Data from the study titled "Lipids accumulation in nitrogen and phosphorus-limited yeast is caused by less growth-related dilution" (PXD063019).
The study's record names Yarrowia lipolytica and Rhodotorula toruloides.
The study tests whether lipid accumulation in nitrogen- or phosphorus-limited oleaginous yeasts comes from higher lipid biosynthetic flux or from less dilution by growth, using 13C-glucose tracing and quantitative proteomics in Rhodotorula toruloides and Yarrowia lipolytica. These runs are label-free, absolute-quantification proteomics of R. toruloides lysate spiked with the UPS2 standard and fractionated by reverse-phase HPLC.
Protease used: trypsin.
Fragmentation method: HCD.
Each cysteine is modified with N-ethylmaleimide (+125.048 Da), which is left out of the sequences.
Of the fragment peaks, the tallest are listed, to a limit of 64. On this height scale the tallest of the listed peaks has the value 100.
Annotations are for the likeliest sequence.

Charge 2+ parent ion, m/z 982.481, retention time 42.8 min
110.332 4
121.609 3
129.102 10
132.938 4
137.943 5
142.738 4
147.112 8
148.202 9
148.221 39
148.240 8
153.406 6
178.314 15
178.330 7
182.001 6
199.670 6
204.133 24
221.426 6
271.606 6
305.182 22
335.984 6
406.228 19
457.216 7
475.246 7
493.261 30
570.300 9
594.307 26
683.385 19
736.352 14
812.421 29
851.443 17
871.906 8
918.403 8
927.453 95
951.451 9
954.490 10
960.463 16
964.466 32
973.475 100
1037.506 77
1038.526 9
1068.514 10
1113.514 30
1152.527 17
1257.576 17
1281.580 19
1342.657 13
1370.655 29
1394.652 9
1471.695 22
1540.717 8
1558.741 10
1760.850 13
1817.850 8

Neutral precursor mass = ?
Evaluating 2 × (m/z − 1.00728) gives 1962.947 Da.

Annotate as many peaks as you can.
y1 (147.11) | y2 (204.13) | y3 (305.18) | y4 (406.23) | y5 (493.26) | y6 (594.31) | y9 (851.44) | y11 (1037.51) | y12 (1152.53) | y13 (1281.58) | y14 (1394.65) | b4 (457.22) | b5 (570.30) | b6 (683.39) | b7 (812.42) | b8 (927.45) | b10 (1113.51) | b12 (1257.58) | b13 (1370.66) | b14 (1471.70) | b14++ (736.35) | b15 (1558.74) | b17 (1760.85) | b18 (1817.85) | y1-H2O (129.10) | y5-H2O (475.25) | b15-H2O (1540.72) | b17-H2O++ (871.91) | a13 (1342.66) | precursor-H2O++ (973.48)

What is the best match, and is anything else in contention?
GNRELLEDGEGSLTSTTGK
Posterior probability: 99%

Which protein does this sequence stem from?
cysteine--tRNA ligase (RHTO0S_09e04852g, A0A061B3H2, Rhodotorula toruloides), residues 390 to 408; it is shared, with other genes numbering 1.

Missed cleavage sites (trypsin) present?
Missed cleavage count: 1; located after R3.

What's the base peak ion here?
The annotation at m/z 973.475 is precursor-H2O++, which stands for the whole peptide after loss of water.